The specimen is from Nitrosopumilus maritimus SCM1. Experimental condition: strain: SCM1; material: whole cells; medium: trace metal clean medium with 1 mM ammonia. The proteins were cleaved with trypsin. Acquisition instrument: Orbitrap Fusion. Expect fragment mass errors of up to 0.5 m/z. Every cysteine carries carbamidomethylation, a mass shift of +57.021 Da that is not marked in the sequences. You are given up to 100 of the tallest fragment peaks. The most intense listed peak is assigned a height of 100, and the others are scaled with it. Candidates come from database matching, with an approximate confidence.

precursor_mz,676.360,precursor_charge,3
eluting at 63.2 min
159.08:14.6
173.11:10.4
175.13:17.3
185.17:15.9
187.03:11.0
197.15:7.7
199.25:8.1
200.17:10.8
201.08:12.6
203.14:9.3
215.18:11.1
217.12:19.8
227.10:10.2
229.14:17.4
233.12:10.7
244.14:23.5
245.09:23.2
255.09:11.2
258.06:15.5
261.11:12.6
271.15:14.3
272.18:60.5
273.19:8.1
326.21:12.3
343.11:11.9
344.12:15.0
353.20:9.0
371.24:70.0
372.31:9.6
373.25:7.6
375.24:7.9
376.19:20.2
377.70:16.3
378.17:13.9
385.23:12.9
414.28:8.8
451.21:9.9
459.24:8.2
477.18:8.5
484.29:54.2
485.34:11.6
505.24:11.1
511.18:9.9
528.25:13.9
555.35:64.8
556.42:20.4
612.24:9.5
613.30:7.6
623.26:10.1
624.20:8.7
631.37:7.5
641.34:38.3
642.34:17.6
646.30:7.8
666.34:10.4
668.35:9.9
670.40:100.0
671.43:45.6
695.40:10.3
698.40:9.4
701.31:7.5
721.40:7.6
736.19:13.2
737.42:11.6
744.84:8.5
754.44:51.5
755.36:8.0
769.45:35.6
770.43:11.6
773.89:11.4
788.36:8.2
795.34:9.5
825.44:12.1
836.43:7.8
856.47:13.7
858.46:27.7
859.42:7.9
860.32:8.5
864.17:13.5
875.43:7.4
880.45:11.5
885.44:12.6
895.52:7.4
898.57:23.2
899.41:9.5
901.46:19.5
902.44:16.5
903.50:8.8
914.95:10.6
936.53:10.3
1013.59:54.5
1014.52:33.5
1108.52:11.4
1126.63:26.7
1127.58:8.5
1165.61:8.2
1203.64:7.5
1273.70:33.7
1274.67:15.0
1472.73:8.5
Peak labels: 175.13 y1 +R | 272.18 y2 +P | 371.24 y3 +V | 484.29 y4 +L | 555.35 y5 +A | 670.40 y6 +D | 769.45 y7 +V | 385.23 y7^2 | 898.57 y8 +E | 1013.59 y9 +D | 1126.63 y10 +L | 1273.70 y11 +F | 914.95 y16^2 | 200.17 b2 +QA | 271.15 b3 +A | 528.25 b5 +PC | 641.34 b6 +I | 754.44 b7 +I | 901.46 b8 +F | 1472.73 b13 | 353.20 y3-18 | 511.18 b5-17 | 623.26 b6-18 | 372.31 y3 13C | 485.34 y4 13C | 556.42 y5 13C | 642.34 b6 13C | 671.43 y6 13C | 755.36 b7 13C | 770.43 y7 13C | 899.41 y8 13C | 1127.58 y10 13C | 1274.67 y11 13C
Shortlist:
1) QAAPCIIFLDEVDALVPR - firm
Mods: only the fixed ones | Formula: C91H147N23O27S | Intensity explained: 53% | Backbone bonds with an ion: 15 of 17 | Taxon: Nitrosopumilus maritimus | Measured neutral mass: 2026.058 Da